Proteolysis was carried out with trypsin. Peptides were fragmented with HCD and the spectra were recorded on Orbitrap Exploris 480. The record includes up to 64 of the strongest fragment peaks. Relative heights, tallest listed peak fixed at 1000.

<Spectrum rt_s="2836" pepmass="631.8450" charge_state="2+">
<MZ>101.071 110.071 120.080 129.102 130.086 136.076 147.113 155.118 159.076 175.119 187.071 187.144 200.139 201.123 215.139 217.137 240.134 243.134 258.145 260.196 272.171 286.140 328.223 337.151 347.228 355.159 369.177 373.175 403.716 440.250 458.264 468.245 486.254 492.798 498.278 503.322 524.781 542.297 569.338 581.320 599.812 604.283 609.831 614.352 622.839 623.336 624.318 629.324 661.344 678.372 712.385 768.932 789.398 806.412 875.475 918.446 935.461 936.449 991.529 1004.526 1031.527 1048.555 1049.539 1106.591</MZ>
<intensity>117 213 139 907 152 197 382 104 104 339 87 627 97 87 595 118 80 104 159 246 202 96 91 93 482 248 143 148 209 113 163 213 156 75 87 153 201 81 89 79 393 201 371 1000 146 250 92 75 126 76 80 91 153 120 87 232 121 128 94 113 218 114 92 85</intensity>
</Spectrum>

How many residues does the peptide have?
The peptide has 10 residues.

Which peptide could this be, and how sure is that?
TLLEQYSRPR
Probability correct: 99%
Next best: none

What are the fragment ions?
- 175.119: y1
- 272.171: y2
- 678.372: y5
- 806.412: y6
- 403.716: y6^2+
- 935.461: y7
- 468.245: y7^2+
- 1048.555: y8
- 524.781: y8^2+
- 581.320: y9^2+
- 215.139: b2
- 328.223: b3
- 991.529: b8
- 498.278: y4-NH3
- 661.344: y5-NH3
- 789.398: y6-NH3
- 918.446: y7-NH3
- 1031.527: y8-NH3
- 187.144: a2
- 622.839: prec-H2O^2+
- 623.336: prec-NH3^2+
- 101.071: immonium Q
- 136.076: immonium Y